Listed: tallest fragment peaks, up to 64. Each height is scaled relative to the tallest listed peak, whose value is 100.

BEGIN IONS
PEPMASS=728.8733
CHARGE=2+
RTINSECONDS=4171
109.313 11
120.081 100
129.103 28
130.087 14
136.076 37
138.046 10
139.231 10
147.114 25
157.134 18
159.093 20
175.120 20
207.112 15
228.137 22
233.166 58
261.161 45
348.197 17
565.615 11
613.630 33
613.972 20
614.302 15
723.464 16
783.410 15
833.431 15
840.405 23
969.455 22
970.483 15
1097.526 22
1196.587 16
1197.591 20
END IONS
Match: IFVQEGMATFWK [90%]
Backbone bonds with an ion: 5 of 11; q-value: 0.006; Organism: Saccharomyces cerevisiae; Observed mass: 1455.732 Da
Fragment annotation:
120.081,Imm-F
129.103,y1-H2O
130.087,y1-NH3
147.114,y1
159.093,Imm-W
228.137,internal VQ
233.166,a2
261.161,b2
840.405,y7
969.455,y8
1097.526,y9
1196.587,y10
1197.591,y10+i

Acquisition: In terms of species, the sample is from Saccharomyces cerevisiae. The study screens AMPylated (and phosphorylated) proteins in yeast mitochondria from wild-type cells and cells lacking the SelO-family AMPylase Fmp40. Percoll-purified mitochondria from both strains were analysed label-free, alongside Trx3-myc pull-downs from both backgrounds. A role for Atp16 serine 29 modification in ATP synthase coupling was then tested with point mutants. Recorded for this sample: material: mitochondria; genotype: wild type; method: Orbitrap Exploris 480, DDA positive mode. Protein digestion was performed with trypsin. The method of fragmentation was HCD.